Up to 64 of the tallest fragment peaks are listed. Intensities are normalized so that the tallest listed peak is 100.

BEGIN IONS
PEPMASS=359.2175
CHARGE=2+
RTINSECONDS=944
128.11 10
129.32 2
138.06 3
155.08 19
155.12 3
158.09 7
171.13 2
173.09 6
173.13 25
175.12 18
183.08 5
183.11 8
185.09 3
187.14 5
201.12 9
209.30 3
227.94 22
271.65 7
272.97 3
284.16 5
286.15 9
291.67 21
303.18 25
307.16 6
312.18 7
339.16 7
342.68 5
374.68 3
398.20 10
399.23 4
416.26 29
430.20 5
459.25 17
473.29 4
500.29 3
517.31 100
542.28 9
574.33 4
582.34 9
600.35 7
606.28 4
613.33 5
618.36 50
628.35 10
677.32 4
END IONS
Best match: VTTLGAR (0.98)
PTMs: none
Elemental formula: C30H56N10O10
Precursor error: +3.3 ppm
Backbone bonds with an ion: 5 of 6
Neutral mass: 716.420 Da
Stretches of unproven order: G5-A6
Fragment matches:
175.12  y1
303.18  y3
416.26  y4
517.31  y5
618.36  y6
201.12  b2
158.09  y1-NH3
286.15  y3-NH3
399.23  y4-NH3
500.29  y5-NH3
600.35  y6-H2O
183.11  b2-H2O
284.16  b3-H2O
173.13  a2

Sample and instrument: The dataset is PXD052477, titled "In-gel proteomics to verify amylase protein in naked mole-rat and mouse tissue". Organisms in this study: Mus musculus and Heterocephalus glaber. Recorded for this sample: extract: in-gel tryptic digest. The protease here was trypsin. Setup: Orbitrap Exploris 480, HCD.